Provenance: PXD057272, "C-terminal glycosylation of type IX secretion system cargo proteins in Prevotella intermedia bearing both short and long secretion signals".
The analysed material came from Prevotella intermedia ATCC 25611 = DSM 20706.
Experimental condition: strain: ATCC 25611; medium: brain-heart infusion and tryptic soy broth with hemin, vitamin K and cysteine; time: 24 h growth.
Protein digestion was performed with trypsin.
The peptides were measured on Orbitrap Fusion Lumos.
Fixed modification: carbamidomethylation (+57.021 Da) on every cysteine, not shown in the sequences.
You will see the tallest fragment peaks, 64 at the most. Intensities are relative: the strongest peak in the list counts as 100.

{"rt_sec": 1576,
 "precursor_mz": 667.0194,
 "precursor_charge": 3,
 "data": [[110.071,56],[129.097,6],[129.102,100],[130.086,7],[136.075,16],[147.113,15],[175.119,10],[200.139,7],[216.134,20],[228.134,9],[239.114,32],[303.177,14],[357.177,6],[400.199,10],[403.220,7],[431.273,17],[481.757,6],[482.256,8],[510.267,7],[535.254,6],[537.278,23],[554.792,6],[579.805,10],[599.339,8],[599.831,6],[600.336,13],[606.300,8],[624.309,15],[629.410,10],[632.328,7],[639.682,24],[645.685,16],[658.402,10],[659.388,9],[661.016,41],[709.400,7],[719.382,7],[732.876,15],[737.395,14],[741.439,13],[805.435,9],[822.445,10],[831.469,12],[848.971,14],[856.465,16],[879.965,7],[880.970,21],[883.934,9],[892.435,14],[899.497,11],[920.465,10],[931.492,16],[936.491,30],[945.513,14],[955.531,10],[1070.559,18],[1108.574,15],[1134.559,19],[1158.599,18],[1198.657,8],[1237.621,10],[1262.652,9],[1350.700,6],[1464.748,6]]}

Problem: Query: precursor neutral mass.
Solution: 1998.036 Da, from (m/z − 1.00728) × 3.

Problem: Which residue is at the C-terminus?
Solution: R (arginine).

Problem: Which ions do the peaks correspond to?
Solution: 175.119 = y1+, 303.177 = y3+, 431.273 = y4+, 658.402 = y6+, 805.435 = y7+, 403.220 = y7++, 920.465 = y8+, 1134.559 = y10+, 1262.652 = y11+, 880.970 = y16++, 931.492 = y17++, 239.114 = b2+, 510.267 = b5+, 624.309 = b6+, 737.395 = b7+, 741.439 = y7-CH4SO+, 856.465 = y8-CH4SO+, 955.531 = y9-CH4SO+, 1070.559 = y10-CH4SO+, 1198.657 = y11-CH4SO+, 848.971 = y16-CH4SO++, 899.497 = y17-CH4SO++, 606.300 = b6-H2O+, 719.382 = b7-H2O+, 481.757 = b9-H2O++, 709.400 = a7+, 645.685 = p-CH4SO+++, 661.016 = p-H2O+++, 110.071 = Imm-H

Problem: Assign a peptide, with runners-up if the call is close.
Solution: {"HTGTLNIKDVDM(+15.99)NIKGAR": 0.99}

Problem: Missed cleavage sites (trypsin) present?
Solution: Total missed: 2 (after K8 and K15).

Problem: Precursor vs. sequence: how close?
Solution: Since the calculated m/z is 667.0178, the error works out to +2.4 ppm.